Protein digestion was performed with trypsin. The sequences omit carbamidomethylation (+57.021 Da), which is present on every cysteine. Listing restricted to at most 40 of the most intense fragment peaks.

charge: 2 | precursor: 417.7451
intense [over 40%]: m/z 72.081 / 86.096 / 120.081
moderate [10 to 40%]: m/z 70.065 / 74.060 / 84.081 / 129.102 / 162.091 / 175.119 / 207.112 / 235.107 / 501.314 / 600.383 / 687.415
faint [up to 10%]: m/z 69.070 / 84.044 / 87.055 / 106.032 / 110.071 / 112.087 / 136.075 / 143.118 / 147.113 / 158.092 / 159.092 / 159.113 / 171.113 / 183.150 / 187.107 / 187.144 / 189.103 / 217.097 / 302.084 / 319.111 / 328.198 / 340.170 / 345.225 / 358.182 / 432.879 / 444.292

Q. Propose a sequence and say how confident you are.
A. FSVGVGLR
Confidence: confident

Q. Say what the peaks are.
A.
72.081	imm V
86.096	imm L/I
112.087	imm R-NH3
120.081	imm F
143.118	internal GL-CO
158.092	y1-NH3
159.113	internal SV-CO
171.113	internal GL
175.119	y1
187.107	internal SV
207.112	a2
217.097	b2-H2O
235.107	b2
328.198	y3-NH3
345.225	y3
444.292	y4
501.314	y5
600.383	y6
687.415	y7